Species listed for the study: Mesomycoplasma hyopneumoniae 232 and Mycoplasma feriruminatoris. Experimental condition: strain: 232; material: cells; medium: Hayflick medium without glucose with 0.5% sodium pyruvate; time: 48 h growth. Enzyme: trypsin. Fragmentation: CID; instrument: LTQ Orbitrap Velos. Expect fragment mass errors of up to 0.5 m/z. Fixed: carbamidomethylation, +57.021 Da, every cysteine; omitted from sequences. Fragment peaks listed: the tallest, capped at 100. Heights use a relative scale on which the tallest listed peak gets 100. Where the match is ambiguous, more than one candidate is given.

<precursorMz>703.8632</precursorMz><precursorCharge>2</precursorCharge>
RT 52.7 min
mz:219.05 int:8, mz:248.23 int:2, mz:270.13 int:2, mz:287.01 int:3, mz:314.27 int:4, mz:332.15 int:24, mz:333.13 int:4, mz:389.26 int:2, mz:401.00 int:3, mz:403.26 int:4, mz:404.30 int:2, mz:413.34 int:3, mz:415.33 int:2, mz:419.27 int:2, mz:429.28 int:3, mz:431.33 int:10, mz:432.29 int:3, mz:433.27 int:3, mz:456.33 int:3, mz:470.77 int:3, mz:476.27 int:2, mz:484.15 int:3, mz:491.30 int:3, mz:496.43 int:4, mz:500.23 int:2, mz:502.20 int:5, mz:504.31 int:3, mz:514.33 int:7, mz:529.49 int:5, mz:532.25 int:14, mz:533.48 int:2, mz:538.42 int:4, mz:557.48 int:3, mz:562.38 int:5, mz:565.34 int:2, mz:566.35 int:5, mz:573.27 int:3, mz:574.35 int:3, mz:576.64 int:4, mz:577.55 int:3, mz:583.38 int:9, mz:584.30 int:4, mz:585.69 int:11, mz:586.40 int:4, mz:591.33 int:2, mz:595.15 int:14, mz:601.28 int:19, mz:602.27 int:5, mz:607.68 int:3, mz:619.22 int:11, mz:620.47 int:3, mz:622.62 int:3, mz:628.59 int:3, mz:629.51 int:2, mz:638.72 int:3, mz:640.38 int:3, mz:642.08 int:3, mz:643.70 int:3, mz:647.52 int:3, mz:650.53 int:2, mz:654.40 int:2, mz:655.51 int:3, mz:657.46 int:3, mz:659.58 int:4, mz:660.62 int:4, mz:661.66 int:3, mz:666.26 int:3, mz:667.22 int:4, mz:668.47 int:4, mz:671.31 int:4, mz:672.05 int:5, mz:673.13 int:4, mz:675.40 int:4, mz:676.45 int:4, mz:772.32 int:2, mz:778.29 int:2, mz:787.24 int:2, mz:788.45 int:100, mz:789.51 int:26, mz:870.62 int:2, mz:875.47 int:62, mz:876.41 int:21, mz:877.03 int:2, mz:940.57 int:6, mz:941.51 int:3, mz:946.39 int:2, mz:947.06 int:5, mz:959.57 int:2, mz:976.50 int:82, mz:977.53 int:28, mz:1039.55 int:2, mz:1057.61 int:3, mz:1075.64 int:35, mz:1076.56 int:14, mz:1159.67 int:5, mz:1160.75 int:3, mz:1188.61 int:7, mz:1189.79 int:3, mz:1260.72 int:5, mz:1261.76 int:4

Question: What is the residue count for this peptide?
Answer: Peptide length = 13 residues.

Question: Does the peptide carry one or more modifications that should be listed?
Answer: No, none.

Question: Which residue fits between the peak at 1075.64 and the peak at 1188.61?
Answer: Subtraction gives 112.97, which matches the residue mass of leucine or isoleucine (L/I) (113.08).

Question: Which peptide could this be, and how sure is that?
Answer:
#1 SMIVTSPESNITK 99%

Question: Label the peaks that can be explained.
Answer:
y2+: 248.23
y5+: 562.38
y7+: 788.45
y8+: 875.47
y9+: 976.50
y10+: 1075.64
y11+: 1188.61
y11++: 595.15
b2+: 219.05
b3+: 332.15
b4+: 431.33
b5+: 532.25
b6+: 619.22
b11+: 1159.67
b12+: 1260.72
y10-H2O+: 1057.61
b5-H2O+: 514.33
b6-H2O+: 601.28
a4+: 403.26
a5+: 504.31
b4+ M+1: 432.29
b6-H2O+ M+1: 602.27
y7+ M+1: 789.51
y8+ M+1: 876.41
y9+ M+1: 977.53
y10+ M+1: 1076.56
b11+ M+1: 1160.75
y11+ M+1: 1189.79
b12+ M+1: 1261.76

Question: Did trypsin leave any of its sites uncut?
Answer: None.

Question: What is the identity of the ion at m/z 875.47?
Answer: m/z 875.47 is labelled y8+, which refers to the last 8 residues (SPESNITK), charge 1+.